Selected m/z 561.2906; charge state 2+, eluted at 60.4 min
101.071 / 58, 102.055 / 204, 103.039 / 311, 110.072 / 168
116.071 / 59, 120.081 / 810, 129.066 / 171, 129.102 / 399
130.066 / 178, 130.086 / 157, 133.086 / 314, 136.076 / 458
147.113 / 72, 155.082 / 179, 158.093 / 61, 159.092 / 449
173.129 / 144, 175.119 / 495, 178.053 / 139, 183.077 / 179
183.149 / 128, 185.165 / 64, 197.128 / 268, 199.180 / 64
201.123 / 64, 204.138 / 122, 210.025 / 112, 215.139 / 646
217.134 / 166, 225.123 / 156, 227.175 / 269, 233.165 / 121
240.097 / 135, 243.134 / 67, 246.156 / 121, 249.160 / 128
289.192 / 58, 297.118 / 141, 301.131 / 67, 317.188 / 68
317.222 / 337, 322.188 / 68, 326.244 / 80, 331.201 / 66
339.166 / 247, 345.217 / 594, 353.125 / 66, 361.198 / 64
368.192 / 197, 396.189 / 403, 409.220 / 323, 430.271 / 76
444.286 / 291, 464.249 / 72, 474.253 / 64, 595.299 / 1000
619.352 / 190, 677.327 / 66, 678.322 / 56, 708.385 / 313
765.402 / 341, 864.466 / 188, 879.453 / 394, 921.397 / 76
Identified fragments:
| m/z | ion |
|---|---|
| 175.119 | y1 +R |
| 322.188 | y2 +F |
| 409.220 | y3 +S |
| 595.299 | y4 +W |
| 708.385 | y5 +L |
| 765.402 | y6 +G |
| 879.453 | y7 +N |
| 243.134 | b2 +EL |
| 158.093 | y1-NH3 |
| 225.123 | b2-H2O |
| 339.166 | b3-H2O |
| 396.189 | b4-H2O |
| 102.055 | a1 |
| 215.139 | a2 |
| 120.081 | immonium F |
| 159.092 | immonium W |
Candidates, best first:
1. ELNGLWSFR - 0.99
Monoisotopic mass: 1120.5665 Da | Explained intensity: 44% | Bond coverage: 7 of 8 | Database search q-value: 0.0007 | Measured neutral mass: 1120.567 Da | Order taken from the database: E1-L2

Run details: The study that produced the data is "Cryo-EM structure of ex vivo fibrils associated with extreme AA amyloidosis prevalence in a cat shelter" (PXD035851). Taxonomy: Felis catus. Recorded for this sample: strain: domestic short hair; material: kidney; health: AA amyloidosis with renal failure; setting: animal shelter. The digest was prepared with trypsin. Instrument used: Q Exactive. Fragmentation used: HCD.